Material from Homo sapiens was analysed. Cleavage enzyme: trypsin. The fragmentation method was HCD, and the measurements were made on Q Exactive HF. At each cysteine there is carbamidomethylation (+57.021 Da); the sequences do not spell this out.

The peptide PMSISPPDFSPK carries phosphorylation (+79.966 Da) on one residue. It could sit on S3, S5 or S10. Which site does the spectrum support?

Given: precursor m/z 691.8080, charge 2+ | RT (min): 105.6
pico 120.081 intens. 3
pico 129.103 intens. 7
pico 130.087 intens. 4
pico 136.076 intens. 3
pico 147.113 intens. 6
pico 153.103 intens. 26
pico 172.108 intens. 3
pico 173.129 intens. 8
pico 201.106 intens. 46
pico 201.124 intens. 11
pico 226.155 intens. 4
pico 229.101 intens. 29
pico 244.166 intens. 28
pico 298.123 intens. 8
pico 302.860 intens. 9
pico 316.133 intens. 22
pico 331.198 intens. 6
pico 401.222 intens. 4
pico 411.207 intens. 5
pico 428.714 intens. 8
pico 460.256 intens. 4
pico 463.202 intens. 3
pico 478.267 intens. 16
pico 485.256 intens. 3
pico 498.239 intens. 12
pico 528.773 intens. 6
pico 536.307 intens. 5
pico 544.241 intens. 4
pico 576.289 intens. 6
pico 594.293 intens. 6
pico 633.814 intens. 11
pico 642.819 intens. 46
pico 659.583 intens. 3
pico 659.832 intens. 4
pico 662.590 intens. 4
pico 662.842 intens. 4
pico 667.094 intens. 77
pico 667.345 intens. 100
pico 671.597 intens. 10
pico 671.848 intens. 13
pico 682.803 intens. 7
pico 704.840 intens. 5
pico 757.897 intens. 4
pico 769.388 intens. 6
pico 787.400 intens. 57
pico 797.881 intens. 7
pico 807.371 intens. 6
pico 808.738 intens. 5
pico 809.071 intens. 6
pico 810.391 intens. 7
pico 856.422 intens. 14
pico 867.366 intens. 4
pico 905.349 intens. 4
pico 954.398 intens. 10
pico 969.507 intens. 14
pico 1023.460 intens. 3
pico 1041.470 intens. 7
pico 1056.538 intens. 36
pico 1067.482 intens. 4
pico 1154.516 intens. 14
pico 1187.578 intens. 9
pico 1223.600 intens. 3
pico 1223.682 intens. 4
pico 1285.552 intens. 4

The site is S5, that is, PMSIS(ph)PPDFSPK. The assignment to S5 agrees with b(3) at 316.133, y(8) at 954.398 and y(9) at 1067.482, while the assignment to S3 does not. S5 accounts for y(3) at 331.198, y(4) at 478.267 and y(7) at 787.400, which S10 cannot do.

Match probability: 99%
Annotation:
* 787.400 = y(7)
* 201.106 = a(2)
* 642.819 = parent-H3PO4(2+)
* 1056.538 = y(10)-H3PO4
* 229.101 = b(2)
* 244.166 = y(2)
* 316.133 = b(3)
* 478.267 = y(4)
* 856.422 = y(8)-H3PO4
* 969.507 = y(9)-H3PO4
* 1154.516 = y(10)
* 498.239 = b(5)-H3PO4
* 201.124 = int. SI
* 954.398 = y(8)
* 1187.578 = y(11)-H3PO4
* 298.123 = b(3)-H2O
* 428.714 = y(8)-H3PO4(2+)
* 173.129 = int. SI-CO
* 1041.470 = b(10)-H3PO4
* 129.103 = y(1)-H2O
* 682.803 = parent-H2O(2+)
* 331.198 = y(3)
* 147.113 = y(1)
* 807.371 = b(8)-H3PO4
* 594.293 = y(11)-H3PO4(2+)
* 769.388 = y(7)-H2O
* 528.773 = y(10)-H3PO4(2+)
* 411.207 = b(4)-H2O
* 1285.552 = y(11)
* 544.241 = int. PPDFS
* 1067.482 = y(9)
* 226.155 = y(2)-H2O
* 130.087 = y(1)-NH3
* 460.256 = y(4)-H2O
* 905.349 = b(8)
* 485.256 = y(9)-H3PO4(2+)
* 120.081 = immonium F